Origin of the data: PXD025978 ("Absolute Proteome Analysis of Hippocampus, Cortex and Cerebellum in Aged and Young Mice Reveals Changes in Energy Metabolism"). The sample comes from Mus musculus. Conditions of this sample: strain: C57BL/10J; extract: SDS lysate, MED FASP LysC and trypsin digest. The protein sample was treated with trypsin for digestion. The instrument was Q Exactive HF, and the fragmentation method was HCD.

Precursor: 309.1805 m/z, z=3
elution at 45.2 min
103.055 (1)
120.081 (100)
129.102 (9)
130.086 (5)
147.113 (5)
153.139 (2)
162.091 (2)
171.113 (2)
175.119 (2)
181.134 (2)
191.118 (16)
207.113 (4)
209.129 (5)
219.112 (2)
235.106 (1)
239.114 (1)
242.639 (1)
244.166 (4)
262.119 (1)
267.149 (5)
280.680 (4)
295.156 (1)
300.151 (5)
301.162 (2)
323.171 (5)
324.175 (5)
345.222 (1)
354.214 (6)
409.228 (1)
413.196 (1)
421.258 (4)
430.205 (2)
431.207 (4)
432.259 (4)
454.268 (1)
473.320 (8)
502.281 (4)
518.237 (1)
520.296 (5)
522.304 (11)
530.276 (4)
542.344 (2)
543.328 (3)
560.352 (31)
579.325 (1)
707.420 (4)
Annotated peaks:
* 120.081 = immonium F
* 560.352 = y5
* 191.118 = a2
* 129.102 = y1-H2O
* 473.320 = y4
* 354.214 = y6++
* 147.113 = y1
* 130.086 = y1-NH3
* 707.420 = y6
* 207.113 = internal FS-CO
* 280.680 = y5++
* 543.328 = y5-NH3
* 301.162 = internal SGR
* 542.344 = y5-H2O
* 219.112 = b2
* 235.106 = internal FS
Top candidate: AFFSGRLK
Certainty: confident, 99%
Formula: C44H68N12O10
Mass error: +1.7 ppm
Explained intensity: 69%
Bond coverage: 4 of 7
Species: Mus musculus
Neutral mass: 924.520 Da